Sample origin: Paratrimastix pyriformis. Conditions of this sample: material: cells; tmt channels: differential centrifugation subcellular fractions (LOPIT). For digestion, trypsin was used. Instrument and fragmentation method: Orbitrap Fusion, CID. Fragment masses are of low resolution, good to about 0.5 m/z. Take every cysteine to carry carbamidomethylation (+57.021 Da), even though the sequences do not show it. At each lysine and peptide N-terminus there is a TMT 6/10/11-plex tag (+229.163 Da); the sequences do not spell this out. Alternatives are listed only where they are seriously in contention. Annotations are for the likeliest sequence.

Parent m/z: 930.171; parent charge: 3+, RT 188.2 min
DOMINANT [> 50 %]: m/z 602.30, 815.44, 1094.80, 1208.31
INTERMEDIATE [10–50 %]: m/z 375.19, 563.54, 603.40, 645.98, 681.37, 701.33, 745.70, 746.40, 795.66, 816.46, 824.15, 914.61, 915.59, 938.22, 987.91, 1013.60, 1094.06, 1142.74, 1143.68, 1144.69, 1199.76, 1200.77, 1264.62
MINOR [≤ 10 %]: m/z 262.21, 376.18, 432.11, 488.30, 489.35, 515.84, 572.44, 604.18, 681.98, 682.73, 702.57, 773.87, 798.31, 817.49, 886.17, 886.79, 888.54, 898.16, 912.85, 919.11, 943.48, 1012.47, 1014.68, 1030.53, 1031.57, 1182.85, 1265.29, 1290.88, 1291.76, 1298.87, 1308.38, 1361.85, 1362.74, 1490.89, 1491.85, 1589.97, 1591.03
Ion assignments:
- y5, 602.30
- y7, 815.44
- b19^2, 1094.06
- b13^2, 795.66
- b17^2, 987.91
- b16^2, 938.22
- y8, 914.61
- y11, 1199.76
- b10^2, 645.98
- b11^2, 681.37
- y8+i, 915.59
- y7+i, 816.46
- b9, 1143.68
- b14^2, 824.15
- b22^2, 1264.62
- b12^2, 745.70
- b9+i, 1144.69
- y3, 375.19
- y5+i, 603.40
- y9, 1013.60
- y11+i, 1200.77
- y10, 1142.74
- y6, 701.33
- b15^2, 888.54
- b8-H2O, 1012.47
- y4, 488.30
- b8, 1030.53
- b12+i, 1491.85
- b7, 943.48
- y9+i, 1014.68
- b12, 1490.89
- b11, 1361.85
- b8+i, 1031.57
- y2, 262.21
- b11+i, 1362.74
- b2, 432.11
Sequence: TTPDELGSLFAEVGEVVNVNIISR (confidence 99%)
Calculated monoisotopic mass: 2787.4857 Da
Cleavages seen: 17 of 23